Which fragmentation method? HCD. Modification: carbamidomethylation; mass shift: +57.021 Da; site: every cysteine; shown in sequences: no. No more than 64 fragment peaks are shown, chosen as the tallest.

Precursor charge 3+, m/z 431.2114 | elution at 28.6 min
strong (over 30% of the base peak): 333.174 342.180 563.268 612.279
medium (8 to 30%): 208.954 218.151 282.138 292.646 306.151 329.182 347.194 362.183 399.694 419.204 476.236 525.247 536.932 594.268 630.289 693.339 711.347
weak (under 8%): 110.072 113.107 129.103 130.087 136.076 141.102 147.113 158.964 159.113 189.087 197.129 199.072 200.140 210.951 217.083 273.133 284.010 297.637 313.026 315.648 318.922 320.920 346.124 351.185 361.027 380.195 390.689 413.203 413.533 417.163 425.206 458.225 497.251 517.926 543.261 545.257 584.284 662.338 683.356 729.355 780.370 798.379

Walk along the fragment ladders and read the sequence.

The precursor has m/z 431.2114 and charge 3+, which gives a neutral mass of 1290.612 Da.

y series, reading in from the C-terminus, initial value water plus a proton (19.018):
y1 147.113: +128.095 = K
y2 218.151: +71.038 = A
y3 347.194: +129.043 = E
y4 476.236: +129.042 = E
y5 563.268: +87.032 = S
y6 662.338: +99.070 = V
MH+ - last y ion: 629.28 = residues not identified by this step

The b ions, taken from the N-terminus, build up from a proton (1.007):
b 380.195: +379.188 = residues not identified by this step
b 543.261: +163.066 = Y
b 630.289: +87.028 = S
b 729.355: +99.066 = V

That gives [379.188]YSVSEEAK; these steps do not settle the rest.

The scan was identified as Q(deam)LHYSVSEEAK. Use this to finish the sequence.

Gap 379.188 -> Q(deam)LH (379.186)
Calculated mass 1290.609 Da; observed 1290.612 Da.

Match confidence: 0.99
Peak assignments: 110.072 [immonium H] | 129.103 [y1-H2O] | 130.087 [y1-NH3] | 136.076 [immonium Y] | 147.113 [y1] | 189.087 [int. SE-CO] | 199.072 [int. SE-H2O] | 200.140 [y2-H2O] | 217.083 [int. SE] | 218.151 [y2] | 273.133 [y5-H2O²⁺] | 282.138 [y5²⁺] | 315.648 [b5²⁺] | 329.182 [y3-H2O] | 346.124 [int. SEE] | 347.194 [y3] | 362.183 [b3-H2O] | 380.195 [b3] | 399.694 [b7-H2O²⁺] | 417.163 [int. SEEA] | 425.206 [precursor-H2O³⁺] | 458.225 [y4-H2O] | 476.236 [y4] | 525.247 [y9²⁺] | 543.261 [b4] | 545.257 [y5-H2O] | 563.268 [y5] | 612.279 [b5-H2O] | 630.289 [b5] | 662.338 [y6] | 711.347 [b6-H2O] | 729.355 [b6] | 798.379 [b7-H2O]